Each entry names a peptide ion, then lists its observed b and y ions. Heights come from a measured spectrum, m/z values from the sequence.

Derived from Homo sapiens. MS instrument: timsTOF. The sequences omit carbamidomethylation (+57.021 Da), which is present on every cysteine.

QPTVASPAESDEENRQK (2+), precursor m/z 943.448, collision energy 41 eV
m=327.1663 h=1000 b_3
m=426.2347 h=598 b_4
m=497.2718 h=954 b_5
m=584.3038 h=414 b_6
m=803.4006 h=885 y_6
m=1212.5378 h=563 b_12
m=1302.5920 h=816 y_11
m=1460.6611 h=816 y_13

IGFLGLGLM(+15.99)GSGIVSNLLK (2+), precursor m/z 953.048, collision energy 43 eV
m=318.1812 h=928 b_3
m=373.2809 h=855 y_3
m=431.2653 h=916 b_4
m=487.3239 h=855 y_4
m=488.2867 h=446 b_5
m=601.3708 h=735 b_6
m=658.3923 h=470 b_7
m=673.4243 h=952 y_6
m=786.5084 h=675 y_7
m=843.5298 h=650 y_8
m=918.5117 h=675 b_9
m=930.5618 h=723 y_9
m=987.5833 h=349 y_10
m=1062.5652 h=494 b_11
m=1134.6188 h=554 y_11
m=1247.7028 h=446 y_12
m=1304.7242 h=1000 y_13
m=1331.7391 h=952 b_14
m=1474.8298 h=494 y_15

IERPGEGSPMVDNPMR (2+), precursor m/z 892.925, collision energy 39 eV
m=306.1594 h=914 y_2
m=399.2350 h=1000 b_3
m=517.2551 h=733 y_4
m=682.3519 h=800 b_6
m=862.3910 h=800 y_7
m=959.4437 h=533 y_8
m=1054.4987 h=371 b_10
m=1268.5940 h=409 b_12

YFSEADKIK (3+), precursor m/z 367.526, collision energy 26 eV
m=388.2918 h=258 y_3
m=503.3188 h=270 y_4
m=574.3559 h=368 y_5
m=703.3985 h=1000 y_6
m=790.4305 h=466 y_7

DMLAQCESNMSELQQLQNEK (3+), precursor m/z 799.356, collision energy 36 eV
m=247.0747 h=776 b_2
m=276.1554 h=363 y_2
m=360.1588 h=332 b_3
m=390.1983 h=278 y_3
m=431.1959 h=206 b_4
m=444.2327 h=484 y_7++
m=500.7747 h=592 y_8++
m=518.2569 h=875 y_4
m=559.2545 h=148 b_5
m=608.8120 h=534 y_10++
m=631.3409 h=937 y_5
m=719.2851 h=278 b_6
m=759.3995 h=745 y_6
m=774.8698 h=516 y_13++
m=839.3911 h=260 y_14++
m=848.3277 h=336 b_7
m=887.4581 h=1000 y_7
m=919.4064 h=372 y_15++
m=935.3597 h=157 b_8
m=983.4357 h=377 y_16++
m=1000.5422 h=148 y_8
m=1018.9542 h=296 y_17++
m=1049.4027 h=462 b_9
m=1075.4962 h=233 y_18++
m=1129.5848 h=251 y_9
m=1180.4431 h=350 b_10
m=1216.6168 h=453 y_10
m=1267.4752 h=166 b_11
m=1396.5178 h=233 b_12

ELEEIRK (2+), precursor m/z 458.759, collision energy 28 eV
m=243.1339 h=91 b_2
m=303.2139 h=101 y_2
m=372.1765 h=104 b_3
m=416.2980 h=296 y_3
m=501.2191 h=47 b_4
m=545.3406 h=420 y_4
m=674.3832 h=1000 y_5
m=770.4043 h=43 b_6
m=787.4672 h=161 y_6

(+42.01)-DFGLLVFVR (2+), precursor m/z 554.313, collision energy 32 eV
m=305.1132 h=376 b_2
m=362.1347 h=436 b_3
m=421.2558 h=199 y_3
m=475.2187 h=342 b_4
m=520.3242 h=346 y_4
m=588.3028 h=568 b_5
m=633.4083 h=1000 y_5
m=687.3712 h=218 b_6
m=746.4923 h=436 y_6
m=803.5138 h=763 y_7
m=950.5822 h=237 y_8

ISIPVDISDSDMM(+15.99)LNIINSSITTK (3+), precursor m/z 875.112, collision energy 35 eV
m=314.2074 h=469 b_3
m=349.2082 h=461 y_3
m=545.8088 h=758 y_10++
m=549.3243 h=406 y_5
m=636.3563 h=570 y_6
m=738.4396 h=1000 b_7
m=750.3992 h=391 y_7
m=863.4833 h=359 y_8
m=976.5673 h=766 y_9
m=1090.6102 h=391 y_10
m=1142.5576 h=523 b_11

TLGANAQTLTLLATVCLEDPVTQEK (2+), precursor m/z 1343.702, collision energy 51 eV
m=505.2617 h=1000 y_4
m=528.2776 h=420 b_6
m=701.3828 h=454 y_6
m=816.4098 h=361 y_7
m=945.4524 h=630 y_8
m=971.5156 h=672 b_10